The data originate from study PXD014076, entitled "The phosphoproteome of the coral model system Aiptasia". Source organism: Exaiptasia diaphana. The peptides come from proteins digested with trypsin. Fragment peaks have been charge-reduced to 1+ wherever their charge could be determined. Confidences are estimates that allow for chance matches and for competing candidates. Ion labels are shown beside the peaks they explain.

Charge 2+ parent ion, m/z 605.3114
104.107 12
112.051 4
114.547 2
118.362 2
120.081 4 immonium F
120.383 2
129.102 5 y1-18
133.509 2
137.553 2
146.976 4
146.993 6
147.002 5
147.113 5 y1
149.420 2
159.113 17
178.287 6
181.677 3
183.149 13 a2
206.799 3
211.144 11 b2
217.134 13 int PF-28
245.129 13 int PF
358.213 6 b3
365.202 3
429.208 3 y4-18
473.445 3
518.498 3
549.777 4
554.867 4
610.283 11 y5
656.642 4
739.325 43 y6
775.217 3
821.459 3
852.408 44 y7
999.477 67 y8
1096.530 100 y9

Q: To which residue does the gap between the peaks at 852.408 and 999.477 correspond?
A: The step is 147.069; phenylalanine (F) has residue mass 147.068 and matches it.

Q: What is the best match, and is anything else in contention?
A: {"LPFIEYQGDK": 0.99}

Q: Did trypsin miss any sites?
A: No, none.

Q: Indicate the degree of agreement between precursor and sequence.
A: Error +0.4 ppm vs. calculated m/z 605.3111.

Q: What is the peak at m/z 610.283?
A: The annotation at m/z 610.283 is y5, which stands for the last 5 residues (YQGDK), charge 1+.

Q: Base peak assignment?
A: mz=1096.530; ion=y9; description=the last 9 residues (PFIEYQGDK), charge 1+